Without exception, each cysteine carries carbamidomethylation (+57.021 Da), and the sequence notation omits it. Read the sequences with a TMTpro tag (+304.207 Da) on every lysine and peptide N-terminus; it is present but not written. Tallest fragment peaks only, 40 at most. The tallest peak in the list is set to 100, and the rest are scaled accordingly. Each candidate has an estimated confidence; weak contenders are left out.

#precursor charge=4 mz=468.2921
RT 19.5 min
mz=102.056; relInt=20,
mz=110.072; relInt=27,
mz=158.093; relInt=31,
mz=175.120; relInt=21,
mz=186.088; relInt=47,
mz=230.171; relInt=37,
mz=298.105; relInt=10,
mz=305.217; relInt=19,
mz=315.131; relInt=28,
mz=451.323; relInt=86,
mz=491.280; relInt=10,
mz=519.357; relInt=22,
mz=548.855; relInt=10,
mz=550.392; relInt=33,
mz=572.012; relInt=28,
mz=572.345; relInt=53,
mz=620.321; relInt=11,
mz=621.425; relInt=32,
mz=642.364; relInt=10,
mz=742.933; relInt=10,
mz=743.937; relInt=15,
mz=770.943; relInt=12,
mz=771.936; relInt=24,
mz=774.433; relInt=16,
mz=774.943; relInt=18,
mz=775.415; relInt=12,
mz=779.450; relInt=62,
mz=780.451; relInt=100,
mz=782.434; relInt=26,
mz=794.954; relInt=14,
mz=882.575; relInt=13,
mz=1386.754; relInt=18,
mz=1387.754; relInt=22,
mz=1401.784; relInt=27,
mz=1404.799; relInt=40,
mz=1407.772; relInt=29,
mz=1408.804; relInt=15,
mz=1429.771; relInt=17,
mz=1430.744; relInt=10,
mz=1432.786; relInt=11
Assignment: GEEGRPGKK - 0.90
Mods: only the fixed ones | Theoretical neutral mass: 1869.1254 Da | Error: +7.4 ppm | Explained intensity: 19% | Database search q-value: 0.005 | Source protein: Chromodomain-helicase-DNA-binding protein 4 (Chd4, Q6PDQ2) | Taxon: Mus musculus | Precursor neutral mass: 1869.139 Da | Order not fixed by the main ion series: G1-E2, G4-R5, P6-K8
Fragment assignments: y(1) (451.32), y(4)++ (519.36), b(2) (491.28), b(3) (620.32), b(8)-H2O (1401.78), Imm-E (102.06), cleaved tag (305.22)

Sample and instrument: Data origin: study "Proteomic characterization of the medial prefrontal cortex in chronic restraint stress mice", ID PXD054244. This one is from Mus musculus. Recorded for this sample: material: medial prefrontal cortex. The proteins underwent trypsin digestion. Recorded on Orbitrap Fusion Lumos.